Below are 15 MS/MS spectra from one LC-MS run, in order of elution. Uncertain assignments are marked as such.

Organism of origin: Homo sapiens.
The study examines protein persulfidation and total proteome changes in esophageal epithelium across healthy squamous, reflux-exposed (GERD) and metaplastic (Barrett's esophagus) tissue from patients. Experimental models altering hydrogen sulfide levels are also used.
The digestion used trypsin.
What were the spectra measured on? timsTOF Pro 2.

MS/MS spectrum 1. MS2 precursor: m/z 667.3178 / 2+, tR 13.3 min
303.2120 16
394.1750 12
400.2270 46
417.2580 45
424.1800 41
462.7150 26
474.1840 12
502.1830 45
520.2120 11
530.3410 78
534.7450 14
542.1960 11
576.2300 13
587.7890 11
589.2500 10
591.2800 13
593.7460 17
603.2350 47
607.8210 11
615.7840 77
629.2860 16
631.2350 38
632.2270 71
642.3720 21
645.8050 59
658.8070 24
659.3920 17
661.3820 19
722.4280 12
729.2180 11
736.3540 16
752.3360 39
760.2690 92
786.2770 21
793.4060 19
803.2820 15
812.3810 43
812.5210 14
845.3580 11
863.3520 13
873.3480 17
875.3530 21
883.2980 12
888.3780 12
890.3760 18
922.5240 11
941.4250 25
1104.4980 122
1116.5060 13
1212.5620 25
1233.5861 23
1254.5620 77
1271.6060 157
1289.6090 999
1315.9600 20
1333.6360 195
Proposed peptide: TKYEEEINKR with an aluminium ion in place of three protons (+23.958 Da) (unlocalised)
Chance of being right: 0.40
Peak identities: 303.2120 [y2] | 417.2580 [y3] | 530.3410 [y4] | 659.3920 [y5] | 941.4250 [y7] | 1104.4980 [y8] | 400.2270 [y3-NH3] | 786.2770 [b6-H2O] | 658.8070 [parent-NH3++] | 1333.6360 [parent]

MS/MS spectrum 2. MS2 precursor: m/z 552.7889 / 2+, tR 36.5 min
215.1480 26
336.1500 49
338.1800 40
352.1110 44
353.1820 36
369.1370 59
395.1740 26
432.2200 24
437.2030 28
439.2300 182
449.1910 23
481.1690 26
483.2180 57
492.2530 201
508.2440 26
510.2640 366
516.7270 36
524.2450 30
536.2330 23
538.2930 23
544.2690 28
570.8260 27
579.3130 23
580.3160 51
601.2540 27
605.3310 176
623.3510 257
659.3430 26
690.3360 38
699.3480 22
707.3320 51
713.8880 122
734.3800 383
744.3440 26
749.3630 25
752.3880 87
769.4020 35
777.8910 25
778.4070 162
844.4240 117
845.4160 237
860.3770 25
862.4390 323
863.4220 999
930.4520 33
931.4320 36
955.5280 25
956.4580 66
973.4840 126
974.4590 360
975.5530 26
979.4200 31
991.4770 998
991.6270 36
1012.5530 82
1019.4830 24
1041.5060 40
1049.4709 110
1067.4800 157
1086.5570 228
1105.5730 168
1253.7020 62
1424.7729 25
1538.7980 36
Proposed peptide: LEQE[-18.0106]IATYR
Chance of being right: 0.80
Peak identities: 338.1800 [y2] | 439.2300 [y3] | 510.2640 [y4] | 623.3510 [y5] | 734.3800 [y6] | 862.4390 [y7] | 991.4770 [y8] | 930.4520 [b8] | 492.2530 [y4-H2O] | 605.3310 [y5-H2O] | 844.4240 [y7-H2O] | 845.4160 [y7-NH3] | 974.4590 [y8-NH3] | 353.1820 [b3-H2O] | 544.2690 [parent-NH3++] | 369.1370 [int EQE[-18.0106]]

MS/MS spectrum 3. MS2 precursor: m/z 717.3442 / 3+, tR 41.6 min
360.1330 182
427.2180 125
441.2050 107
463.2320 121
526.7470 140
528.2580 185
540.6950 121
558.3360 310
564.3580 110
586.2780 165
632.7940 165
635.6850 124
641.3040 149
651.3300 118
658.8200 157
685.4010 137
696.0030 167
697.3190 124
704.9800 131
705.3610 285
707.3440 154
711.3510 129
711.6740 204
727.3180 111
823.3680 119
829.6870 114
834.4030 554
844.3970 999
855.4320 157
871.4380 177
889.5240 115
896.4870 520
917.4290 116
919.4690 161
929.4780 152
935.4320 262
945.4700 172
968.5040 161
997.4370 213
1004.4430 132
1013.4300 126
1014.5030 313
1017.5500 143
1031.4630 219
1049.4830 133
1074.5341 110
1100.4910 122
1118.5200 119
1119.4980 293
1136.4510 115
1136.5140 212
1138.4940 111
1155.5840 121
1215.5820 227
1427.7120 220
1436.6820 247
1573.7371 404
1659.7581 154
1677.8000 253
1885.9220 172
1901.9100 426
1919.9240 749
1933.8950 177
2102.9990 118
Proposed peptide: TEELNKEVASNTEM[+15.9949]IQT[-18.0106]SK
Chance of being right: 0.20
Not ruled out: TEELNKEVASNTEM[+15.9949]IQTS[-18.0106]K (0.15)
Localization is not certain.
Peak identities (first sequence): 705.3610 [y6] | 834.4030 [y7] | 935.4320 [y8] | 1049.4830 [y9] | 1136.5140 [y10] | 1677.8000 [y15] | 1919.9240 [y17] | 360.1330 [b3] | 844.3970 [b7] | 1014.5030 [b9] | 1215.5820 [b11] | 658.8200 [b12++] | 917.4290 [b16++] | 1031.4630 [y9-H2O] | 1118.5200 [y10-H2O] | 1119.4980 [y10-NH3] | 1659.7581 [y15-H2O] | 1901.9100 [y17-H2O] | 463.2320 [b8-H2O++] | 711.3510 [parent-H2O+++] | 711.6740 [parent-NH3+++]

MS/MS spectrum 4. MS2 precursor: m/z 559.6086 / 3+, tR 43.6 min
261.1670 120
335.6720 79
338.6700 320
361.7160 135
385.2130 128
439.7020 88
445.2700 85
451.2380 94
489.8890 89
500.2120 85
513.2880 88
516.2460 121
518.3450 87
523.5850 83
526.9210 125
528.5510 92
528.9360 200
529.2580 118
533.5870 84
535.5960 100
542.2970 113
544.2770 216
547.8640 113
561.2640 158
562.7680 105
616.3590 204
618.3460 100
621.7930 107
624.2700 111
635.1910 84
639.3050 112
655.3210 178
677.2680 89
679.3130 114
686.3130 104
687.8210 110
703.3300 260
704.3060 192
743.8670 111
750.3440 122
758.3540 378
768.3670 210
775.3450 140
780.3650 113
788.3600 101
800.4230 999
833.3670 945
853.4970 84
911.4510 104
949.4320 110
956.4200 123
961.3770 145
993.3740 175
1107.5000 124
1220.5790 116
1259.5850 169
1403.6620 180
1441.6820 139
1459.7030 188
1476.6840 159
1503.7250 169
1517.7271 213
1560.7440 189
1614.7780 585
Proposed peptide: VTAQGPGLEPSGNIANK with an aluminium ion in place of three protons (+23.958 Da); the site is not settled
Chance of being right: 0.40
Peak identities: 445.2700 [y4] | 800.4230 [y8] | 1220.5790 [y12] | 639.3050 [y13++] | 703.3300 [y14++] | 1476.6840 [y15] | 542.2970 [y5-NH3] | 1259.5850 [y13-H2O] | 1560.7440 [y16-NH3] | 780.3650 [y16-H2O++] | 956.4200 [b10-H2O]

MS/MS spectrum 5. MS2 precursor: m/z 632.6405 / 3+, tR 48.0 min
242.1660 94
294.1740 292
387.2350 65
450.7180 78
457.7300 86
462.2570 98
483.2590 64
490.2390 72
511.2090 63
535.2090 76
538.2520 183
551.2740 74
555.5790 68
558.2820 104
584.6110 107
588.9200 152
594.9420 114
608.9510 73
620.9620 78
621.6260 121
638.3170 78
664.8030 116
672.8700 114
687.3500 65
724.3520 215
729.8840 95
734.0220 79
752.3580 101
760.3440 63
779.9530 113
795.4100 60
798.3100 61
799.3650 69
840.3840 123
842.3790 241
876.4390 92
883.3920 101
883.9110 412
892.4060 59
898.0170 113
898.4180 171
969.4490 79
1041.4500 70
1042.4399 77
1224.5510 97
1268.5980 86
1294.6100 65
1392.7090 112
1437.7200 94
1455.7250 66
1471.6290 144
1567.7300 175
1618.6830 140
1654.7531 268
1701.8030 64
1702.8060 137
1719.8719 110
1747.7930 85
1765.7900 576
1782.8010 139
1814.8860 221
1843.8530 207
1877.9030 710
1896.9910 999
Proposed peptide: LQSELKT[-18.0106]M[+15.9949]QDSVEDFK
Chance of being right: 0.10
Not ruled out: LQSELKTM[+15.9949]QD[-18.0106]SVEDFK (0.10); LQSE[-18.0106]LKTM[+15.9949]QDSVEDFK (0.05); LQS[-18.0106]ELKTM[+15.9949]QDSVEDFK (0.05)
Localization is not certain.
Peak identities (first sequence): 538.2520 [y4] | 724.3520 [y6] | 1567.7300 [y13] | 1654.7531 [y14] | 1782.8010 [y15] | 594.9420 [y15+++] | 1765.7900 [y15-NH3] | 883.3920 [y15-NH3++]

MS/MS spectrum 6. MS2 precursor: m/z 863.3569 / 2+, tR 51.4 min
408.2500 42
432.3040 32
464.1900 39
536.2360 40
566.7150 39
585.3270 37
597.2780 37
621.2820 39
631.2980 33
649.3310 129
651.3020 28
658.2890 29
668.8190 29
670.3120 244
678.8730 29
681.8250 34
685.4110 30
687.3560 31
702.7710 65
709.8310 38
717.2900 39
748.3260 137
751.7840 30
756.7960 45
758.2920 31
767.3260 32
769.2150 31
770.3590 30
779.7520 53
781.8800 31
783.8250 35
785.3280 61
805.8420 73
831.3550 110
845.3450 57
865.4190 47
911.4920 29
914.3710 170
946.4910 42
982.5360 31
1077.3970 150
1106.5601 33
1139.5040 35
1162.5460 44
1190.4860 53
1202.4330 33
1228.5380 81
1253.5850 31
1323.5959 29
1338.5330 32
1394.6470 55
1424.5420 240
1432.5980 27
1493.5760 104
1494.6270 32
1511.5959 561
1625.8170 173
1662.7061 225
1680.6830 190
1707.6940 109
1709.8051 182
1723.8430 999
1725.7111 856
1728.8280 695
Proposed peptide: TLSSM[+15.9949]IM[+31.9898]EDTSGDYK
Chance of being right: 0.90
Peak identities: 670.3120 [y6] | 785.3280 [y7] | 914.3710 [y8] | 1077.3970 [y9] | 1190.4860 [y10] | 1424.5420 [y12] | 1511.5959 [y13] | 536.2360 [b5] | 649.3310 [b6] | 767.3260 [y7-H2O] | 1493.5760 [y13-H2O] | 1725.7111 [parent]

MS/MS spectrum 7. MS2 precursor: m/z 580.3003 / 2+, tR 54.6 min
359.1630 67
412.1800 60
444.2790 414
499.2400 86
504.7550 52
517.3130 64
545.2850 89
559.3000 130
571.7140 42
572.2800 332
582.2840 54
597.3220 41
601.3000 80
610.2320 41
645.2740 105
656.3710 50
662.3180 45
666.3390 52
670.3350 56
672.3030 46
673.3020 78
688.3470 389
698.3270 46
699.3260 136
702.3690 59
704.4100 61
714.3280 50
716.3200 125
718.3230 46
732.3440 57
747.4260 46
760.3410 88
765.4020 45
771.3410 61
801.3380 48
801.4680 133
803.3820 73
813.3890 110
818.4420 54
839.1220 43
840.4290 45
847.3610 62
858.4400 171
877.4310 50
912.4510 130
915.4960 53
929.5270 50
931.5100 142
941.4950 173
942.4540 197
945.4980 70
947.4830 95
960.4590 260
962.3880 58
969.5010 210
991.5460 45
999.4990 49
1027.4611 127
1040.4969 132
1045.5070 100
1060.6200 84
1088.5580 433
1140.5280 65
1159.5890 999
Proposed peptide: AFT[-18.0106]GIEDPVTK
Chance of being right: 0.90
Peak identities: 444.2790 [y4] | 559.3000 [y5] | 688.3470 [y6] | 858.4400 [y8] | 941.4950 [y9] | 1088.5580 [y10] | 601.3000 [b6] | 716.3200 [b7] | 813.3890 [b8] | 912.4510 [b9] | 670.3350 [y6-H2O] | 698.3270 [b7-H2O] | 1159.5890 [parent]

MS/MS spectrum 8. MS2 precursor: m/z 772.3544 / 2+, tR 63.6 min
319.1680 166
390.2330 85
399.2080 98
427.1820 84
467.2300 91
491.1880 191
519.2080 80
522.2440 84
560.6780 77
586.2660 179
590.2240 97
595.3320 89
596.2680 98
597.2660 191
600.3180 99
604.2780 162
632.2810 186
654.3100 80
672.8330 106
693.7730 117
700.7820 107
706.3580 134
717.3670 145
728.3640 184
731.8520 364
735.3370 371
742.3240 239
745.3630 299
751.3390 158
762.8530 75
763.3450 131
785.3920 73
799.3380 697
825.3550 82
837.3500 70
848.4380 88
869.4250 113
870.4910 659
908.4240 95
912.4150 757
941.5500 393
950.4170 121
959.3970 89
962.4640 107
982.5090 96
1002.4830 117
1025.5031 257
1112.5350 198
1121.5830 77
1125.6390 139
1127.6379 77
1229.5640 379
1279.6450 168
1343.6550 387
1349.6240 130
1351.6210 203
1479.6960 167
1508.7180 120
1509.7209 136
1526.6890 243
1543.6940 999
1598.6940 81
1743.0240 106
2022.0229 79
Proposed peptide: TSQDSLLGM[+15.9949]EFSGR
Chance of being right: 0.90
Peak identities: 319.1680 [y3] | 742.3240 [y6] | 799.3380 [y7] | 912.4150 [y8] | 1025.5031 [y9] | 1112.5350 [y10] | 519.2080 [b5] | 632.2810 [b6] | 745.3630 [b7] | 735.3370 [y7-CH4SO] | 763.3450 [parent-H2O++] | 1543.6940 [parent]

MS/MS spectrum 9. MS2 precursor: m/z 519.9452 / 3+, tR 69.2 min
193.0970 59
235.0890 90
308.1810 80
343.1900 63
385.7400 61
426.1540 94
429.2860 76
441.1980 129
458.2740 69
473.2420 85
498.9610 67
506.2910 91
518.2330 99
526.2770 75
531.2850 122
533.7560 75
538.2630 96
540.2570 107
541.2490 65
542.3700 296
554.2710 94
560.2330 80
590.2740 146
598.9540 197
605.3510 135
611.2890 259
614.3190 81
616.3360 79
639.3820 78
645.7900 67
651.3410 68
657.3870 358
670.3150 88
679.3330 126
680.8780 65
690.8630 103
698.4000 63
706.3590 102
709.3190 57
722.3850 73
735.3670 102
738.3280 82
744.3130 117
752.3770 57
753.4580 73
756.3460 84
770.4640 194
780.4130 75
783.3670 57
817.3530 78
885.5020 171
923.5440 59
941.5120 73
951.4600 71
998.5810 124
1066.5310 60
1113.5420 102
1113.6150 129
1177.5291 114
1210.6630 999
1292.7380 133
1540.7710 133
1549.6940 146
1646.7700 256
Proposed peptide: no reliable match

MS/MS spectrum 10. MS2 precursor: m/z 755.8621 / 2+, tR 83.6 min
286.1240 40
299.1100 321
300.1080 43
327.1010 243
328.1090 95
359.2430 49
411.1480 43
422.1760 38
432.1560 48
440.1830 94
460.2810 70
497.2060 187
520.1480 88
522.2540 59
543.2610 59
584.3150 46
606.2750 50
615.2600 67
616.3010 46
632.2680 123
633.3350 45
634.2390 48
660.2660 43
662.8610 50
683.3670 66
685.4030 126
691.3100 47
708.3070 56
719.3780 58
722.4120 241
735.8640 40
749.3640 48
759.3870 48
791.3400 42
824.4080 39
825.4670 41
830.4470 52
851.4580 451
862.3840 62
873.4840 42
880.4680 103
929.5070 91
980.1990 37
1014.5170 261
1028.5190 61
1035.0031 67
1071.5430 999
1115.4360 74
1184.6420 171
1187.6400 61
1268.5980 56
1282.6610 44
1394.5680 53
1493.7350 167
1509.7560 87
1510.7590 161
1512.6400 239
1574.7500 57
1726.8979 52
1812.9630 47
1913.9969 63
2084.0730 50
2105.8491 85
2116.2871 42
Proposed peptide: M[+31.9898]YLGYEYVTAIR
Chance of being right: 0.90
Peak identities: 359.2430 [y3] | 460.2810 [y4] | 722.4120 [y6] | 851.4580 [y7] | 1014.5170 [y8] | 1071.5430 [y9] | 1184.6420 [y10] | 327.1010 [b2] | 440.1830 [b3] | 497.2060 [b4] | 660.2660 [b5] | 584.3150 [y10-NH3++] | 422.1760 [b3-H2O] | 299.1100 [a2] | 632.2680 [a5]

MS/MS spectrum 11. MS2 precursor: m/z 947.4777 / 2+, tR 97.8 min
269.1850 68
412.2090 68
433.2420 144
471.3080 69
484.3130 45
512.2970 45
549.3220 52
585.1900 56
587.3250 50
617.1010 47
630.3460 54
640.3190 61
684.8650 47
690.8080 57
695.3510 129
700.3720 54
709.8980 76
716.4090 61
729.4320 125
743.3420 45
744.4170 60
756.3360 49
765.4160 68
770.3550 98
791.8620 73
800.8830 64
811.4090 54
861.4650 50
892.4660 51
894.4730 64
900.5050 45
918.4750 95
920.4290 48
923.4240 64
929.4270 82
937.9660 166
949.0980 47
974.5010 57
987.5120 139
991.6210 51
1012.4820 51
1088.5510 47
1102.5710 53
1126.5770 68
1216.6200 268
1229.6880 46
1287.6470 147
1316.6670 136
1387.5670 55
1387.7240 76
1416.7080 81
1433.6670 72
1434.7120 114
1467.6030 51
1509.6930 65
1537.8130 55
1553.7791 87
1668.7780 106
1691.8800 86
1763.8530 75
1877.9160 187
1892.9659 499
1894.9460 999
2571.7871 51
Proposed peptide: TGLFSATQTQ[+0.9840]EVENLVR
Chance of being right: 0.85
Peak identities: 630.3460 [y5] | 729.4320 [y6] | 987.5120 [y8] | 1088.5510 [y9] | 1216.6200 [y10]

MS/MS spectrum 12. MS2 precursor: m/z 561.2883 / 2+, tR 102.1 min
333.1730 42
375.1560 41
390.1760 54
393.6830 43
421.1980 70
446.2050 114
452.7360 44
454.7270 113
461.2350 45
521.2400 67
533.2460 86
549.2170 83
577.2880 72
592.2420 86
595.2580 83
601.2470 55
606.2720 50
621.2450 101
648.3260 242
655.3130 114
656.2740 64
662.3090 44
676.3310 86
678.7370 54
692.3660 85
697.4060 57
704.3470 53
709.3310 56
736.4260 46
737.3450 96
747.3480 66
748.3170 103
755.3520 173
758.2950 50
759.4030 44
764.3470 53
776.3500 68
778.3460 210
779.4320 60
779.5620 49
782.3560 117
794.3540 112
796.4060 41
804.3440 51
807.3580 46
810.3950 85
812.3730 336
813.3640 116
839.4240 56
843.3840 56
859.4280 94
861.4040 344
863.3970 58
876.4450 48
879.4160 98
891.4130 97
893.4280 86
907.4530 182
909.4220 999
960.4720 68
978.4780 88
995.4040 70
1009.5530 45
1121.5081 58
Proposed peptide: VLPGVDALSNI and an aluminium ion in place of three protons (+23.958 Da), position not fixed by the fragments
Chance of being right: 0.90
Peak identities: 333.1730 [y3] | 656.2740 [y6] | 755.3520 [y7] | 812.3730 [y8] | 909.4220 [y9] | 676.3310 [b7] | 876.4450 [b9] | 737.3450 [y7-H2O] | 794.3540 [y8-H2O] | 891.4130 [y9-H2O] | 648.3260 [a7]

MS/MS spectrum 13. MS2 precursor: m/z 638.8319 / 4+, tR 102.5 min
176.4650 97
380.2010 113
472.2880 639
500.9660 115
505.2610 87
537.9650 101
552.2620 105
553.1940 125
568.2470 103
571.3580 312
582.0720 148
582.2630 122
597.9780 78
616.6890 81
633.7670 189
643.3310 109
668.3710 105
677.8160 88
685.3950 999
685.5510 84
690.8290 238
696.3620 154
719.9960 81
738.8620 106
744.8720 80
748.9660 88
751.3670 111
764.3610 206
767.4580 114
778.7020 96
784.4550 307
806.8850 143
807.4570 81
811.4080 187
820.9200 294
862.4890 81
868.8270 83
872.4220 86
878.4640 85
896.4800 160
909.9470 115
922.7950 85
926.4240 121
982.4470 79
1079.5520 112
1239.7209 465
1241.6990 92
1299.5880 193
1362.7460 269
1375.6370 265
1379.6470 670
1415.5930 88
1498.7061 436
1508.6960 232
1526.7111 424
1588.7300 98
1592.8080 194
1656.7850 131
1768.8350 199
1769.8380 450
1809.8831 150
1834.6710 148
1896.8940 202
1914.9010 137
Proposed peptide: LHEW[+15.9949]TKPENLDFIEVNVSLPR
Chance of being right: 0.35
Peak identities: 472.2880 [y4] | 571.3580 [y5] | 685.3950 [y6] | 784.4550 [y7] | 582.2630 [b4] | 811.4080 [b6] | 1379.6470 [b11] | 1526.7111 [b12] | 1768.8350 [b14] | 668.3710 [y6-NH3] | 896.4800 [y8-NH3] | 1508.6960 [b12-H2O]

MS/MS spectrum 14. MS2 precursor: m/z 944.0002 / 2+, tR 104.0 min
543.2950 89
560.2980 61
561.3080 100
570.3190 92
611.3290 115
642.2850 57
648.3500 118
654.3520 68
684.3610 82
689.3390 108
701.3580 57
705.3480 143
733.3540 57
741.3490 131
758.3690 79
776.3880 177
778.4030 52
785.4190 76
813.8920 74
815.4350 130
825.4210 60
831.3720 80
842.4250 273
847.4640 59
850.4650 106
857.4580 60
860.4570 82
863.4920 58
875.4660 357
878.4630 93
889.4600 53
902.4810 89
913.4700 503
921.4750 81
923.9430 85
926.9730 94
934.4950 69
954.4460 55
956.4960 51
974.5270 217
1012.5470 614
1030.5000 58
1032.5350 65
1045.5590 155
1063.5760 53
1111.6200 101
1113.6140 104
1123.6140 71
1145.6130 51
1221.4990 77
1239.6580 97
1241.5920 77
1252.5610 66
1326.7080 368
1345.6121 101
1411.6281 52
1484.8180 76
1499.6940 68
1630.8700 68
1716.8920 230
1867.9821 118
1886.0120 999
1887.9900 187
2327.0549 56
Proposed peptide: AVSFK[+27.9949]SQVVAGTNYFIK
Chance of being right: 0.90
Peak identities: 570.3190 [y4] | 684.3610 [y5] | 785.4190 [y6] | 842.4250 [y7] | 913.4700 [y8] | 1012.5470 [y9] | 1111.6200 [y10] | 1239.6580 [y11] | 1326.7080 [y12] | 815.4350 [y14++] | 1716.8920 [y15] | 561.3080 [b5] | 776.3880 [b7] | 875.4660 [b8] | 974.5270 [b9] | 1045.5590 [b10] | 825.4210 [y7-NH3] | 611.3290 [y11-H2O++] | 543.2950 [b5-H2O] | 758.3690 [b7-H2O] | 857.4580 [b8-H2O] | 847.4640 [a8]

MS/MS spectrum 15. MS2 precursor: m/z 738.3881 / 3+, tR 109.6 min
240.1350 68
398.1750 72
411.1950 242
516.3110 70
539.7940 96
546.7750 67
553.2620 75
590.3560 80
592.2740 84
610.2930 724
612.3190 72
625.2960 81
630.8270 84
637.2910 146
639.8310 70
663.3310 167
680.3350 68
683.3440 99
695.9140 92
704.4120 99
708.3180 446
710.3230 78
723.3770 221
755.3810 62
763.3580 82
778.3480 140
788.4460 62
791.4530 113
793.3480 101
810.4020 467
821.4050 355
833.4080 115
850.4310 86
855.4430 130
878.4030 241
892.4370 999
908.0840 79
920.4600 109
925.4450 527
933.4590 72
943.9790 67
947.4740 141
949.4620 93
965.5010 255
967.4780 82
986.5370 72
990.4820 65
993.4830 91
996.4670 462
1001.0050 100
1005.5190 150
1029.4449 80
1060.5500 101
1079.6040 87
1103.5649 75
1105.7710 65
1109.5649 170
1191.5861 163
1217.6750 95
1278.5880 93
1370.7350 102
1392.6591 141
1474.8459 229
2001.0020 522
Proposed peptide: VIPPTDPEALALADSLGSQYR
Chance of being right: 0.90
Peak identities: 553.2620 [y4] | 610.2930 [y5] | 723.3770 [y6] | 810.4020 [y7] | 925.4450 [y8] | 996.4670 [y9] | 1109.5649 [y10] | 2001.0020 [y19] | 1001.0050 [y19++] | 920.4600 [b9] | 1217.6750 [b12] | 592.2740 [y5-H2O] | 546.7750 [y10-NH3++] | 943.9790 [y18-NH3++]